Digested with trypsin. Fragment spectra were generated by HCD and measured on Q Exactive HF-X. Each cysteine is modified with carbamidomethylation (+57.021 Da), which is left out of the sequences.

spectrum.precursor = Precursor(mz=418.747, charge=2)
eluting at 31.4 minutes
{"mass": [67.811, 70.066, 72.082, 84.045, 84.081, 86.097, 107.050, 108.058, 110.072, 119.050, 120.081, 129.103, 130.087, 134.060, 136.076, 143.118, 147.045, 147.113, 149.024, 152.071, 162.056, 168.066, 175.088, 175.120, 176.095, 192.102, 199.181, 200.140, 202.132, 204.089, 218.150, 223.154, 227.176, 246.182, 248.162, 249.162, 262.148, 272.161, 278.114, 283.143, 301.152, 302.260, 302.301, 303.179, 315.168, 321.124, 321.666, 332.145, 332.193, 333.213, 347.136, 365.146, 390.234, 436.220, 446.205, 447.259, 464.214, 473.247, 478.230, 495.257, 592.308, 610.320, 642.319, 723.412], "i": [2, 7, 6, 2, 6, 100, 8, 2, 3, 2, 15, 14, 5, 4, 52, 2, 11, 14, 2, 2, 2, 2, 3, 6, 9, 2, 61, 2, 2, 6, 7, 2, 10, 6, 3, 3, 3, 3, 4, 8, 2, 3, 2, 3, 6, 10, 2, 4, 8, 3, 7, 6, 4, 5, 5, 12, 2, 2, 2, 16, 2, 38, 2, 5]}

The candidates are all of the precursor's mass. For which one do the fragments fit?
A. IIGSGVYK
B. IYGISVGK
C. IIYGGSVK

Answer: C, IIYGGSVK.

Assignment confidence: near certain, 99%
Matched peaks: {"72.082": "Imm-V", "84.081": "Imm-K-NH3", "86.097": "Imm-L/I", "129.103": "y1-H2O", "130.087": "y1-NH3", "136.076": "Imm-Y", "147.113": "y1", "199.181": "a2", "227.176": "b2", "246.182": "y2", "278.114": "int. YGG", "301.152": "int. GGSV", "333.213": "y3", "365.146": "int. YGGS", "390.234": "b3", "447.259": "b4", "592.308": "y6-H2O", "610.320": "y6", "723.412": "y7"}